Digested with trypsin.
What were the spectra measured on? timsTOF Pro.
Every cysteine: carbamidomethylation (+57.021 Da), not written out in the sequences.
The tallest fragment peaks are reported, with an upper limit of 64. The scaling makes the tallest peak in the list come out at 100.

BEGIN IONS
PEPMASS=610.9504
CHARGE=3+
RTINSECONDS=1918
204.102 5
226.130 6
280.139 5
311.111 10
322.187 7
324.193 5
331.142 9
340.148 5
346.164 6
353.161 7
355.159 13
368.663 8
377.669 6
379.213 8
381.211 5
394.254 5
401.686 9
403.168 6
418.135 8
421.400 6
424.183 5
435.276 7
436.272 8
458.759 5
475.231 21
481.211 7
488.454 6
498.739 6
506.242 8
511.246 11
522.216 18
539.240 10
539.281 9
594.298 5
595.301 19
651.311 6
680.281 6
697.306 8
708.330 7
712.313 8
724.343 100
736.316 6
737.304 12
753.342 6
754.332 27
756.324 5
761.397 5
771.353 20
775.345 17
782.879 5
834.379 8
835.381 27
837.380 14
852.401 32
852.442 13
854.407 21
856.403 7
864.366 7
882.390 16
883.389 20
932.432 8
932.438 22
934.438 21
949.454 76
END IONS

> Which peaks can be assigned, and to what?
y2 322.187, y3 435.276, y4 595.301, y5 724.343, y6 852.401, y7 949.454, y7^2 475.231, b3 331.142, b5 539.240, b7 697.306, b8 754.332, b8^2 377.669, b9 882.390, y6-17 835.381, y7-17 932.432, b7-18^2 340.148, b8-18 736.316, b8-18^2 368.663, a5 511.246, internal AHA 280.139, internal PQE 355.159, internal QEC 418.135, internal PQECIF 775.345

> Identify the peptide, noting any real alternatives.
CAVAHASGQPQECIFR
Match confidence: 99%